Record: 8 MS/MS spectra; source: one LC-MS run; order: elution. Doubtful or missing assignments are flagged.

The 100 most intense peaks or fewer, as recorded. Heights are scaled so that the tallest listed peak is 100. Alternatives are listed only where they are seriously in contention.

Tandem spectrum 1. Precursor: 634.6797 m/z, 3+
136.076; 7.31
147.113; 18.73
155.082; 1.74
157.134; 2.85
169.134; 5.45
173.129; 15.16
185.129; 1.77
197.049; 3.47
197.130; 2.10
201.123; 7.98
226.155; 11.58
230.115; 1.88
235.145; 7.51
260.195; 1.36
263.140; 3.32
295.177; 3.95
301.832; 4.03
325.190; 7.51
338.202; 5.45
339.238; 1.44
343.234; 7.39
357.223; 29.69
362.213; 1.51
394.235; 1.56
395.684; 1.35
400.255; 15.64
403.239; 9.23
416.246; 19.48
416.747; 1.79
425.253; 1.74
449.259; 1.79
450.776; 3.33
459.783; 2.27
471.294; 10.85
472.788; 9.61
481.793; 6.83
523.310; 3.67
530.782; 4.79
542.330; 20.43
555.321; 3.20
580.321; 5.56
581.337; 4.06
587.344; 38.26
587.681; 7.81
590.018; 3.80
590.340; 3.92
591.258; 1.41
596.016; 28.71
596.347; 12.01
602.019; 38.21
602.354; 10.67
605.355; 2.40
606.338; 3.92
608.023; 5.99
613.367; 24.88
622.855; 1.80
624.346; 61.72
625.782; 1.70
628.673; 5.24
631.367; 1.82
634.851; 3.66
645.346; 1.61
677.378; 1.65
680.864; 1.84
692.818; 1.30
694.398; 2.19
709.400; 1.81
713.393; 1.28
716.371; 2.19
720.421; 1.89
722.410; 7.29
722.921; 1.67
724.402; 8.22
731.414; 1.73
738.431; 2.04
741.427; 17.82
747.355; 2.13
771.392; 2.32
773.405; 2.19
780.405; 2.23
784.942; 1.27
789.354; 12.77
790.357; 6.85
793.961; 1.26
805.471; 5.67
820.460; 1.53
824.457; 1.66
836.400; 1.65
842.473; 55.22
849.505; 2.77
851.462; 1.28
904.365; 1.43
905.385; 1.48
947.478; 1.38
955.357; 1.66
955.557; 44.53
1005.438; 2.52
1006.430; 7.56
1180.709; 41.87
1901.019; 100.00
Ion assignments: [(147.113, "y1"), (343.234, "y3"), (400.255, "y4"), (471.294, "y5"), (542.330, "y6"), (613.367, "y7"), (741.427, "y8"), (842.473, "y9"), (955.557, "y10"), (1180.709, "y12"), (773.405, "y15^2+"), (851.462, "y16^2+"), (201.123, "b2"), (357.223, "b3"), (555.321, "b5"), (947.478, "b8"), (530.782, "b9^2+"), (716.371, "b13^2+"), (780.405, "b15^2+"), (724.402, "y8-NH3"), (824.457, "y9-H2O"), (624.346, "b6-H3PO4"), (425.253, "b8-H3PO4^2+"), (481.793, "b9-H3PO4^2+"), (731.414, "b15-H3PO4^2+"), (771.392, "b15-H2O^2+"), (173.129, "a2"), (602.019, "precursor-H3PO4^3+"), (628.673, "precursor-H2O^3+"), (155.082, "int GP"), (169.134, "int PV-CO"), (197.130, "int PV"), (226.155, "int PK"), (230.115, "int TQ"), (325.190, "int AGPV"), (339.238, "int PKL"), (591.258, "int PTS[+79.9663]PK"), (602.354, "precursor-H3PO4^3+ M+1")]
Matches:
  TVRPTS[+79.9663]PKLTQAAAGPVK, confident
Calculated monoisotopic mass: 1901.0136 Da
Mass error: +1.9 ppm
Bond coverage: 13 of 17
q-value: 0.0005
From protein: Uncharacterized protein (SMACR_05340, A0A8S8ZSR6)
Location: 85-102
Residues whose order the peaks leave open: T1-V2, P4-T5, P7-K8, P16-V17

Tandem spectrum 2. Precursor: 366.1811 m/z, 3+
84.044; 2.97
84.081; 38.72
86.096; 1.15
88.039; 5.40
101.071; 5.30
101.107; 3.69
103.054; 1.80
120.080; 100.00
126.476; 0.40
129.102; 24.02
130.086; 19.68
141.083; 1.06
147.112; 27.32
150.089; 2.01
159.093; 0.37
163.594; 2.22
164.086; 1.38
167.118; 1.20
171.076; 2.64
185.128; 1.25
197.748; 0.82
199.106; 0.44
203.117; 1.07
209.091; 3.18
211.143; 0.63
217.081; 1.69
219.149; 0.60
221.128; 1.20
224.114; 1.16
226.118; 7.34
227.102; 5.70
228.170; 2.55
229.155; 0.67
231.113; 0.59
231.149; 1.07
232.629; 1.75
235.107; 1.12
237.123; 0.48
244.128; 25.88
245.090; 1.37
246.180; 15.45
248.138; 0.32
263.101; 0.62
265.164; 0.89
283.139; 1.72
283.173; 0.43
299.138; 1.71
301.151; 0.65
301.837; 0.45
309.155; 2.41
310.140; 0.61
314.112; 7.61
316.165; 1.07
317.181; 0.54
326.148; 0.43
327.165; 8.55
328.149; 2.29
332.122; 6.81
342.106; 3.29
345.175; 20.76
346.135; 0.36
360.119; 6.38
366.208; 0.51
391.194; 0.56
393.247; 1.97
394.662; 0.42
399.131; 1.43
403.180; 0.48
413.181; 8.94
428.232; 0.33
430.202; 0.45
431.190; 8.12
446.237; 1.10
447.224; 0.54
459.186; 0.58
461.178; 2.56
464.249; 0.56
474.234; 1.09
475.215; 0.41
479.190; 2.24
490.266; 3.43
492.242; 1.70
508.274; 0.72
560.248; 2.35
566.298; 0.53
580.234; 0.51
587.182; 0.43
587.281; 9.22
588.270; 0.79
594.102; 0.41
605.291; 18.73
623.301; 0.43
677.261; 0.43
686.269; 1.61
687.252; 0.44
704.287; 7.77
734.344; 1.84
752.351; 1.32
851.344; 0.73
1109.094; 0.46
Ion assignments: [(147.112, "y1"), (246.180, "y2"), (393.247, "y3"), (490.266, "y4"), (605.291, "y5"), (752.351, "y6"), (244.128, "b2"), (345.175, "b3"), (492.242, "b4"), (704.287, "b6"), (851.344, "b7"), (129.102, "y1-H2O"), (130.086, "y1-NH3"), (228.170, "y2-H2O"), (229.155, "y2-NH3"), (237.123, "y4-NH3^2+"), (587.281, "y5-H2O"), (588.270, "y5-NH3"), (734.344, "y6-H2O"), (226.118, "b2-H2O"), (227.102, "b2-NH3"), (327.165, "b3-H2O"), (328.149, "b3-NH3"), (164.086, "b3-H2O^2+"), (474.234, "b4-H2O"), (475.215, "b4-NH3"), (686.269, "b6-H2O"), (687.252, "b6-NH3"), (101.107, "a1"), (317.181, "a3"), (464.249, "a4"), (217.081, "int DT"), (235.107, "int FD-CO"), (245.090, "int D[-18.0106]F"), (263.101, "int FD"), (360.119, "int FDD[-18.0106]"), (459.186, "int DD[-18.0106]FV"), (84.081, "imm K-NH3"), (88.039, "imm D"), (120.080, "imm F")]
Matches:
  KDTFDD[-18.0106]FVK, likely
  KDTFD[-18.0106]DFVK, unlikely
The doubt is over which residue is modified.
From protein: Protein disulfide-isomerase (SMACR_00384, A0A8S8ZR77)
Location: 28-36

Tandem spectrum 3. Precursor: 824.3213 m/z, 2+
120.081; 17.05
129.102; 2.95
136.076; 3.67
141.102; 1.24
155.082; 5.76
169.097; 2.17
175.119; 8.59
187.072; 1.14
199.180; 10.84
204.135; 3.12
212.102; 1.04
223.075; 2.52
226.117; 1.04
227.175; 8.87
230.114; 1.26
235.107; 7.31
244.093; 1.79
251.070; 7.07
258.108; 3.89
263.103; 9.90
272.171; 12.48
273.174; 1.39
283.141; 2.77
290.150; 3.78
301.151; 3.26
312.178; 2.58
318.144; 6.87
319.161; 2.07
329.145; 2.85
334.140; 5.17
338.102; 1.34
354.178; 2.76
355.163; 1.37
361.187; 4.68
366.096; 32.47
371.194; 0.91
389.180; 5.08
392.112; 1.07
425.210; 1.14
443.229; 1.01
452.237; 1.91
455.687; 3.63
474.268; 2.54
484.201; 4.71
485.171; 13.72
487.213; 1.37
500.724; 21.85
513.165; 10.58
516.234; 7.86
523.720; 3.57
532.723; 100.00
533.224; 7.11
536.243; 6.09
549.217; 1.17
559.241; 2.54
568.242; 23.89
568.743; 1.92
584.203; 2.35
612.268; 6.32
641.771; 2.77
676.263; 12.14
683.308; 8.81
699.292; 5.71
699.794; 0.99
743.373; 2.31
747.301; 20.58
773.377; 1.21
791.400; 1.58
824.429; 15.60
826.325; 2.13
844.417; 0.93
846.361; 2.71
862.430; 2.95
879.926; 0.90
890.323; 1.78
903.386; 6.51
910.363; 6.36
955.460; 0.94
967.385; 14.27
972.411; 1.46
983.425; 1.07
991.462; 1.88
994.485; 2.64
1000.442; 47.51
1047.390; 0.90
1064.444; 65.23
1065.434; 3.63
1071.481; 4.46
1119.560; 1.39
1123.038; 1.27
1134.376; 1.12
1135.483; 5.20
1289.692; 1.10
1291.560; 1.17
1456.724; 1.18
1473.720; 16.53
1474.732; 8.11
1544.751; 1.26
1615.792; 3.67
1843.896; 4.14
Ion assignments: [(175.119, "y1"), (312.178, "y2"), (516.234, "y4"), (676.263, "y5"), (747.301, "y6"), (910.363, "y7"), (455.687, "y7^2+"), (967.385, "y8"), (484.201, "y8^2+"), (1064.444, "y9"), (532.723, "y9^2+"), (1135.483, "y10"), (568.242, "y10^2+"), (641.771, "y11^2+"), (699.292, "y12^2+"), (251.070, "b2"), (366.096, "b3"), (513.165, "b4"), (584.203, "b5"), (452.237, "y4-CH4SO"), (612.268, "y5-CH4SO"), (683.308, "y6-CH4SO"), (903.386, "y8-CH4SO"), (1000.442, "y9-CH4SO"), (500.724, "y9-CH4SO^2+"), (1071.481, "y10-CH4SO"), (536.243, "y10-CH4SO^2+"), (223.075, "a2"), (338.102, "a3"), (485.171, "a4"), (141.102, "int AP-CO"), (155.082, "int PG"), (169.097, "int AP"), (226.117, "int APG"), (235.107, "int YA"), (263.103, "int DF"), (318.144, "int PGY"), (334.140, "int DFA"), (389.180, "int APGY"), (120.081, "imm F"), (136.076, "imm Y"), (533.224, "y9^2+ M+1"), (568.743, "y10^2+ M+1"), (699.794, "y12^2+ M+1")]
Matches:
  C[+47.9847]VDFAPGYAC[+57.0215]GM[+15.9949]HR, probable
Calculated monoisotopic mass: 1646.6276 Da
Mass error: +0.3 ppm
Bond coverage: 11 of 13
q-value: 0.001
From protein: Cupin type-2 domain-containing protein (SMACR_03348, A0A8S8ZK08)
Location: 95-108
Residues whose order the peaks leave open: C1-V2, G11-M12

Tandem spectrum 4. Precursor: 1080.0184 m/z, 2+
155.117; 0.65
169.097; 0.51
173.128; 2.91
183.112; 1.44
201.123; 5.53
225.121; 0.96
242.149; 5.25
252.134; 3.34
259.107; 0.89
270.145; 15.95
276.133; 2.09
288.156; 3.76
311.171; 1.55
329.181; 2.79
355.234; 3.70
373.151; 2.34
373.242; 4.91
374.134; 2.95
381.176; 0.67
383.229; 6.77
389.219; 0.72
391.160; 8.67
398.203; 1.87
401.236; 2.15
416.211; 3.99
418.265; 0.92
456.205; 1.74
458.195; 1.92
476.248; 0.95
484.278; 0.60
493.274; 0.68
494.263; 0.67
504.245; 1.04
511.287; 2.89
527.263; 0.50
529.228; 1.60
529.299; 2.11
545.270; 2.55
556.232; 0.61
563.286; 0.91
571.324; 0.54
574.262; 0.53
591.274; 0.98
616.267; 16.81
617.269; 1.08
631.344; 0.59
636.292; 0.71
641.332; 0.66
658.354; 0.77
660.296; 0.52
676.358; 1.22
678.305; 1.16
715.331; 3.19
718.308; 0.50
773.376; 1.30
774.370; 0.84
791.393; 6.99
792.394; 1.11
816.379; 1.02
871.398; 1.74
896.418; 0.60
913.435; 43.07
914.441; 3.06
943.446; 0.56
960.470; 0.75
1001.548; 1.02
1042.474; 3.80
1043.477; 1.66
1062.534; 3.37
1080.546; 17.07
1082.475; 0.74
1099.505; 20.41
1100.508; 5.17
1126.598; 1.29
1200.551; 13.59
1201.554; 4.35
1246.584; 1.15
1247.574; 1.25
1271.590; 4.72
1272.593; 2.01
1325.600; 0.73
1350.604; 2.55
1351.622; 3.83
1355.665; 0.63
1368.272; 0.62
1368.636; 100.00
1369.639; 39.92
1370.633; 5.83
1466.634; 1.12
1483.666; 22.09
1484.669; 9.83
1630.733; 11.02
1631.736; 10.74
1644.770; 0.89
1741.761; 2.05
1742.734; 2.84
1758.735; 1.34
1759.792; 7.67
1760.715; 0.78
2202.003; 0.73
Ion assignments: [(458.195, "y4"), (529.228, "y5"), (616.267, "y6"), (715.331, "y7"), (816.379, "y8"), (913.435, "y9"), (1042.474, "y10"), (1099.505, "y11"), (1200.551, "y12"), (1271.590, "y13"), (636.292, "y13^2+"), (1368.636, "y14"), (1483.666, "y15"), (1630.733, "y16"), (201.123, "b2"), (288.156, "b3"), (401.236, "b4"), (529.299, "b5"), (676.358, "b6"), (791.393, "b7"), (1246.584, "b12"), (896.418, "y9-NH3"), (1082.475, "y11-NH3"), (1350.604, "y14-H2O"), (1351.622, "y14-NH3"), (1466.634, "y15-NH3"), (1741.761, "y17-NH3"), (871.398, "y17-NH3^2+"), (183.112, "b2-H2O"), (270.145, "b3-H2O"), (383.229, "b4-H2O"), (511.287, "b5-H2O"), (658.354, "b6-H2O"), (773.376, "b7-H2O"), (774.370, "b7-NH3"), (173.128, "a2"), (373.242, "a4"), (169.097, "int PA"), (242.149, "int IQ"), (276.133, "int QF"), (311.171, "int SIQ-H2O"), (329.181, "int SIQ"), (389.219, "int IQF"), (391.160, "int QFD"), (416.211, "int SSIQ"), (456.205, "int PATGE"), (476.248, "int SIQF"), (504.245, "int IQFD"), (617.269, "y6 M+1"), (792.394, "b7 M+1"), (914.441, "y9 M+1"), (1043.477, "y10 M+1"), (1100.508, "y11 M+1"), (1201.554, "y12 M+1"), (1272.593, "y13 M+1"), (1369.639, "y14 M+1"), (1370.633, "y14 M+2"), (1484.669, "y15 M+1"), (1631.736, "y16 M+1")]
Matches:
  LSSIQFDPATGEPTVSAEN[-17.0265]GR, likely

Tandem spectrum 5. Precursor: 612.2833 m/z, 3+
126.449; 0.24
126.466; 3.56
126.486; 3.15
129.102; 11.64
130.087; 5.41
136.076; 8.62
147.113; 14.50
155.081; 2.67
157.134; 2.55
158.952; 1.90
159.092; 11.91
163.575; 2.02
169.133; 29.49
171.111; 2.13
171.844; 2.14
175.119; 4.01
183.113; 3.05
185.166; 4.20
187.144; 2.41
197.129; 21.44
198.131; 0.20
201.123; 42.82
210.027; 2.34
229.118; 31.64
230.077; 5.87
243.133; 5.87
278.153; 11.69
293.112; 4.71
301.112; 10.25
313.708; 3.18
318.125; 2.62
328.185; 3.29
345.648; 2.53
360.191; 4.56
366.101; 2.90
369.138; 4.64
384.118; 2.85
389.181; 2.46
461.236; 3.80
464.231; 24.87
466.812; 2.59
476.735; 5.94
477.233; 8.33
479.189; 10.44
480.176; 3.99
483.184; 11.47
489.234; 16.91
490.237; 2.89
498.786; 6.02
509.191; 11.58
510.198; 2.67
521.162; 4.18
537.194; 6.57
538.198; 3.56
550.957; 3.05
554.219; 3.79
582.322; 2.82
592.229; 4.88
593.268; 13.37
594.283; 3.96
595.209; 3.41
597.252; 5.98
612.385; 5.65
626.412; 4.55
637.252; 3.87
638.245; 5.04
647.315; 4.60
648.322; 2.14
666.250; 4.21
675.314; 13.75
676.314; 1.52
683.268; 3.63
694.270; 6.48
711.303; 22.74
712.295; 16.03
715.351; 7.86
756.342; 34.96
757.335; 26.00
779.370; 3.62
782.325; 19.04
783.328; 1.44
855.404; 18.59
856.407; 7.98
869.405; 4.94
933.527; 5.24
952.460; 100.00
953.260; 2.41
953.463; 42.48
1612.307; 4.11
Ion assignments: [(147.113, "y1"), (278.153, "y2"), (464.231, "y3"), (593.268, "y4"), (756.342, "y5"), (855.404, "y6"), (952.460, "y7"), (476.735, "y7^2+"), (229.118, "b2"), (328.185, "b3"), (597.252, "b6"), (711.303, "b7"), (782.325, "b8"), (129.102, "y1-H2O"), (130.087, "y1-NH3"), (694.270, "b7-NH3"), (201.123, "a2"), (169.133, "int PV-CO"), (197.129, "int PV"), (230.077, "int DN"), (293.112, "int YE"), (301.112, "int DNA"), (318.125, "int WM"), (360.191, "int PVY"), (369.138, "int VN[-17.0265]GD"), (461.236, "int TPVY"), (479.189, "int YEW"), (489.234, "int PVYE"), (675.314, "int PVYEW"), (136.076, "imm Y"), (159.092, "imm W"), (198.131, "int PV M+1"), (490.237, "int PVYE M+1"), (676.314, "int PVYEW M+1"), (783.328, "b8 M+1"), (856.407, "y6 M+1"), (953.463, "y7 M+1")]
Matches:
  VEVN[-17.0265]GDNATPVYEWMK, possible
  VEVNGDN[-17.0265]ATPVYEWMK, unlikely
The doubt is over which residue is modified.

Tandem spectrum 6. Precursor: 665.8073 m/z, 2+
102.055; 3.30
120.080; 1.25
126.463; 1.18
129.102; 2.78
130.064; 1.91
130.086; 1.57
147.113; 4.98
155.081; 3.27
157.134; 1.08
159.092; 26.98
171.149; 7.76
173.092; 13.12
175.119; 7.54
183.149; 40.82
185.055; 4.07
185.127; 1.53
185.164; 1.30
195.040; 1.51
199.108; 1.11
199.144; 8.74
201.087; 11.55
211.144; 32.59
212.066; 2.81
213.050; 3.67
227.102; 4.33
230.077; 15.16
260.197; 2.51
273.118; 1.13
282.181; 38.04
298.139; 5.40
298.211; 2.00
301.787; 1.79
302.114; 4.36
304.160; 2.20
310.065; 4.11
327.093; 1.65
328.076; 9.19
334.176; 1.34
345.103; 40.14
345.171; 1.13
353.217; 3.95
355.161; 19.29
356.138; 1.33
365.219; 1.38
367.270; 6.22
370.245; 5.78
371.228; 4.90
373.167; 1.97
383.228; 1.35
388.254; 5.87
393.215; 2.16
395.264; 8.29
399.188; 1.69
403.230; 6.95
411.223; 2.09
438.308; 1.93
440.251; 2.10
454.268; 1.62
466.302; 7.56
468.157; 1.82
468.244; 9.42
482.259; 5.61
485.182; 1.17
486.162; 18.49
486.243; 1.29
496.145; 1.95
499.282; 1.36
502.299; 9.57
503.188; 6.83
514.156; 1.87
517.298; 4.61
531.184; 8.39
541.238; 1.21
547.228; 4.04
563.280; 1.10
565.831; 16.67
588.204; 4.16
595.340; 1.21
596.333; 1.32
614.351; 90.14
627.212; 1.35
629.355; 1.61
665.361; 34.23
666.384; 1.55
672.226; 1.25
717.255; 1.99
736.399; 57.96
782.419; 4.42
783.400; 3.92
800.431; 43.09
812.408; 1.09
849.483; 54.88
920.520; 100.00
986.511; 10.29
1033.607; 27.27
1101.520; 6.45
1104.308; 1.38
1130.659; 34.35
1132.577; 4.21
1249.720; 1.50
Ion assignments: [(147.113, "y1"), (260.197, "y2"), (388.254, "y3"), (517.298, "y4"), (614.351, "y5"), (800.431, "y6"), (986.511, "y7"), (230.077, "b2"), (345.103, "b3"), (531.184, "b4"), (129.102, "y1-H2O"), (130.086, "y1-NH3"), (370.245, "y3-H2O"), (371.228, "y3-NH3"), (499.282, "y4-H2O"), (782.419, "y6-H2O"), (783.400, "y6-NH3"), (212.066, "b2-H2O"), (213.050, "b2-NH3"), (327.093, "b3-H2O"), (328.076, "b3-NH3"), (514.156, "b4-NH3"), (503.188, "a4"), (355.161, "int PEQ"), (468.244, "int PEQL"), (541.238, "int WPEQ"), (102.055, "imm E"), (159.092, "imm W")]
Matches:
  NN[+0.9840]DWWPEQLK, likely
  N[+0.9840]NDWWPEQLK, unlikely
The doubt is over which residue is modified.
From protein: Catalase-peroxidase (katG, A0A8S8ZXI8)
Location: 18-27

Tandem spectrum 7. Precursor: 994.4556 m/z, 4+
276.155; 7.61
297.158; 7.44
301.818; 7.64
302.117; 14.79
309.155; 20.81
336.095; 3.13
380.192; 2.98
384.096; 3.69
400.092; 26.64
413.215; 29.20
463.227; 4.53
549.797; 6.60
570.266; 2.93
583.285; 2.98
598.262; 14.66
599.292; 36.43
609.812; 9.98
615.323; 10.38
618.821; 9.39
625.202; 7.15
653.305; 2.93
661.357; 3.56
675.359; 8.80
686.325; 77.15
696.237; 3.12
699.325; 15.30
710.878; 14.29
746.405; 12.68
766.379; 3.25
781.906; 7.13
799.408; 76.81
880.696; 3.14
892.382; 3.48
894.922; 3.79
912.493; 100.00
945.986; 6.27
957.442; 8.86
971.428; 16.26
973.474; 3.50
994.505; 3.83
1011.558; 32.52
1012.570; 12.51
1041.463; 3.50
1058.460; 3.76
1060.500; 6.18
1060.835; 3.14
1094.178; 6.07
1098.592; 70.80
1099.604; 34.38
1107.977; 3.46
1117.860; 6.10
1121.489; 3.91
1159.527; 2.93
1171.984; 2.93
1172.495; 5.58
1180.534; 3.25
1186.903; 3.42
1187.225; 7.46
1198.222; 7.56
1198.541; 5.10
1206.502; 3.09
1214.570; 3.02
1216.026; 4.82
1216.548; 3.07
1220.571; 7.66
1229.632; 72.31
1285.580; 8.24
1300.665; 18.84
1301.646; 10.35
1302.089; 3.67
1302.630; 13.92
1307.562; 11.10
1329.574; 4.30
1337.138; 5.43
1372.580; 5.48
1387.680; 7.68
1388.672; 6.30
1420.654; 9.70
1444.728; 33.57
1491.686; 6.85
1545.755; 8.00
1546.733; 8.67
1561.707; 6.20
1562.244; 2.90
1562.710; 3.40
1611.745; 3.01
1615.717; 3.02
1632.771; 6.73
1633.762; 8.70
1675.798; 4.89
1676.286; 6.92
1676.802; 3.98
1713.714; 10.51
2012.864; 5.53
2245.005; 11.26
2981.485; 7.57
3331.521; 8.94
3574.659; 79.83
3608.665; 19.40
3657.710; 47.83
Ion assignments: [(276.155, "y2"), (413.215, "y3"), (599.292, "y4"), (686.325, "y5"), (799.408, "y6"), (912.493, "y7"), (1011.558, "y8"), (1098.592, "y9"), (549.797, "y9^2+"), (1229.632, "y10"), (615.323, "y10^2+"), (1300.665, "y11"), (1387.680, "y12"), (1444.728, "y13"), (1545.755, "y14"), (1632.771, "y15"), (1675.798, "y32^2+"), (400.092, "b3"), (625.202, "b5"), (696.237, "b6"), (1372.580, "b13"), (1713.714, "b16"), (971.428, "b18^2+"), (2012.864, "b19"), (1171.984, "b22^2+"), (302.117, "b3-H3PO4"), (336.095, "b3-CH4SO"), (598.262, "b6-H3PO4"), (1041.463, "b20-H2O^2+"), (2245.005, "b22-H3PO4"), (1206.502, "b23-H2O^2+"), (1012.570, "y8 M+1"), (1099.604, "y9 M+1"), (1172.495, "b22^2+ M+1"), (1388.672, "y12 M+1"), (1633.762, "y15 M+1"), (1676.286, "y32^2+ M+1"), (1676.802, "y32^2+ M+2")]
Matches:
  AM[+15.9949]T[+79.9663]PQATGGFSQVGQRPMASNESTGSAMSVLLSWHEK, confident
Calculated monoisotopic mass: 3973.7798 Da
Mass error: +3.4 ppm
Bond coverage: 21 of 36
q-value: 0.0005
From protein: Actin-related protein 2/3 complex subunit 5 (SMACR_09493, A0A8S8Z9M2)
Location: 273-309
Residues whose order the peaks leave open: A1-T3, P4-Q5, T7-V13, G14-R16, P17-M18, S20-E22, E36-K37

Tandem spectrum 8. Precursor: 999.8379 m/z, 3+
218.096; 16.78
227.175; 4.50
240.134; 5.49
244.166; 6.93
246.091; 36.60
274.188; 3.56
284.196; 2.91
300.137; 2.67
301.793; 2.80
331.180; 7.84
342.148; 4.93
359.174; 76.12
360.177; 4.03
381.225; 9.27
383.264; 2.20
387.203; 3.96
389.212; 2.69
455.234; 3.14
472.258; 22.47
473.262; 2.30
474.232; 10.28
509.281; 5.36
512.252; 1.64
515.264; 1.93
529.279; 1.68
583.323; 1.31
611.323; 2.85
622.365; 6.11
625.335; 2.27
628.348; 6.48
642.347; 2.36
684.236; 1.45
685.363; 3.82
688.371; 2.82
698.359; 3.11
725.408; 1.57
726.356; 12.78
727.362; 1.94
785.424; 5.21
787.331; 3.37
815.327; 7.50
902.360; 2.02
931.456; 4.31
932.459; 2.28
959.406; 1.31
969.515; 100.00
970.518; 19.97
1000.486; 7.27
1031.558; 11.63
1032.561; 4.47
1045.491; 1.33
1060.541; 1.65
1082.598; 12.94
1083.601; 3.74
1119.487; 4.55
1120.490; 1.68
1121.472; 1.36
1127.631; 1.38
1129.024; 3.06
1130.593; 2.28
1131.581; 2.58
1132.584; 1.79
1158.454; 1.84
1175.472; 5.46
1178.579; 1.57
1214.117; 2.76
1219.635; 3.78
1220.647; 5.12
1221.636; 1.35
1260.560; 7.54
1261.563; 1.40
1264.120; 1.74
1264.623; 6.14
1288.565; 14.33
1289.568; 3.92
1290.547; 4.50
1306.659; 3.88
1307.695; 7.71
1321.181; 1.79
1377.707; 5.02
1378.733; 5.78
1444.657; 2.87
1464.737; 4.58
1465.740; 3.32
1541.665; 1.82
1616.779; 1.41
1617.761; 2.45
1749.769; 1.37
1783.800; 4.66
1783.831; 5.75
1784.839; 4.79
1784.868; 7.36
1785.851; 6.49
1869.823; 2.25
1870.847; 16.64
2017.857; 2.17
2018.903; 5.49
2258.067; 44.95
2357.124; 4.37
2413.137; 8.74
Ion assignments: [(244.166, "y2"), (381.225, "y3"), (509.281, "y4"), (622.365, "y5"), (785.424, "y6"), (969.515, "y8"), (1082.598, "y9"), (1219.635, "y10"), (1377.707, "y12"), (1464.737, "y13"), (1783.831, "y16"), (1870.847, "y17"), (1129.024, "y21^2+"), (1178.579, "y22^2+"), (2413.137, "y23"), (246.091, "b2"), (359.174, "b3"), (472.258, "b4"), (1127.631, "b11"), (342.148, "b3-NH3"), (455.234, "b4-NH3"), (625.335, "b6-NH3"), (218.096, "a2"), (331.180, "a3"), (227.175, "int LI"), (240.134, "int PAA"), (284.196, "int IIG"), (383.264, "int IIGV"), (387.203, "int PAAF"), (474.232, "int PAAFS"), (726.356, "int PSYIQH"), (360.177, "b3 M+1"), (473.262, "b4 M+1"), (727.362, "int PSYIQH M+1"), (970.518, "y8 M+1"), (1083.601, "y9 M+1"), (1220.647, "y10 M+1"), (1465.740, "y13 M+1"), (1784.839, "y16 M+1"), (1785.851, "y16 M+2")]
Matches:
  NMLIIGVPAAFSPAC[+47.9847]SASHIPSYIQHPK, probable
Calculated monoisotopic mass: 2996.4888 Da
Mass error: +1.0 ppm
Bond coverage: 18 of 27
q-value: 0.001
From protein: Thioredoxin domain-containing protein (SMACR_05911, A0A8S9A200)
Location: 63-90
Residues whose order the peaks leave open: N1-M2, P8-F11, P13-C15, A17-S18, P21-S22, P27-K28

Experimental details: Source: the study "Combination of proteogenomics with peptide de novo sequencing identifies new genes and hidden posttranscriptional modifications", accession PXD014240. In terms of species, the sample is from Sordaria macrospora. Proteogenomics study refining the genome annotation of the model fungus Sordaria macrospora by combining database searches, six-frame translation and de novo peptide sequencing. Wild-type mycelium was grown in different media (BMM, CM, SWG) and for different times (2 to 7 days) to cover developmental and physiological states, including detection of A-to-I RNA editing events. Sample details: strain: R19027 (wild type); genotype: wild type; genome: PRJNA391581; material: mycelium; time: 7 days; medium: BMM liquid medium; method: trypsin digestion, pH 8. Enzymatic digestion was performed using trypsin.